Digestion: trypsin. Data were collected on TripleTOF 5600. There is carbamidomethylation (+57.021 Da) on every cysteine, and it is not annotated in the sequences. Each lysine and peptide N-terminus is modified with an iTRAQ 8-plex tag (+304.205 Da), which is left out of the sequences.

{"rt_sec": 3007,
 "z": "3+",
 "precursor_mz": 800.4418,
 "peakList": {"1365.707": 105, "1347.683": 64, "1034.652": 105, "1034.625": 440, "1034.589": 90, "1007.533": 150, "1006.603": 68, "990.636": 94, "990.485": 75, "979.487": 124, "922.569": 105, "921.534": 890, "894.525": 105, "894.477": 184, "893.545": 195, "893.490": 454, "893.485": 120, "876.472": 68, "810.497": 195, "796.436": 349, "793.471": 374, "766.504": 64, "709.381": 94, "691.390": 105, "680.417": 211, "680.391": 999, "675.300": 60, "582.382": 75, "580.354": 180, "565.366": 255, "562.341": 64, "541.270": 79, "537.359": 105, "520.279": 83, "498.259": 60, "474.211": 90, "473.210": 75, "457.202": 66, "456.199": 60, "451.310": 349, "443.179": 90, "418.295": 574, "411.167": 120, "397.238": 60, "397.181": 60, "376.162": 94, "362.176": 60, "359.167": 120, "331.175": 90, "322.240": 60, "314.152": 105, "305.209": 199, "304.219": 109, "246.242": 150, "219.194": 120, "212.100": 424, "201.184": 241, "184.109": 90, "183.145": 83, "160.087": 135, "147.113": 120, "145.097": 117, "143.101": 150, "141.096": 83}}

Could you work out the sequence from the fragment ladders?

From precursor m/z 800.4418 and charge 3+, the neutral mass comes to 2398.304 Da.

For the y series, read from the C-terminus and start from water plus a proton (19.018):
y1 451.310: +432.292 = K(+304.21)
y2 580.354: +129.044 = E
y4 796.436: +216.082 = a mass that would fit D + T, or E + S
y5 893.490: +97.054 = P
y6 1007.533: +114.043 = N
y ion 1365.707: +358.174 = unidentified residues
Mass difference, last y ion to MH+: 1033.60 = unidentified residues

b-ion series, N-terminus onward, starting at 1.007 (a proton):
b1 418.295: +417.288 = L/I with the terminal +304.21
b2 565.366: +147.071 = F
b3 680.391: +115.025 = D
b4 793.471: +113.080 = L/I
b5 921.534: +128.063 = Q
b6 1034.625: +113.091 = L/I

These steps get as far as LFDLQL(358.174 Da)NP(216.082 Da)EK, leaving the gaps open. Any L could be I.

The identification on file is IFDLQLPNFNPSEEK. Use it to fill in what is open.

358.174 Da is PNF, whose residues add up to 358.164.
216.082 Da is SE, whose residues add up to 216.075.
Calculated mass 2398.299 Da; observed 2398.304 Da.

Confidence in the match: near certain
Identified fragments: [(680.391, "b3"), (921.534, "b5"), (418.295, "b1"), (893.490, "y5"), (1034.625, "b6"), (793.471, "b4"), (796.436, "y4"), (451.310, "y1"), (565.366, "b2"), (893.545, "a5"), (580.354, "y2"), (1007.533, "y6"), (691.390, "y3-H2O"), (1365.707, "y9"), (376.162, "internal NFN"), (443.179, "internal PSEE"), (876.472, "y5-NH3"), (562.341, "y2-H2O"), (1347.683, "y9-H2O")]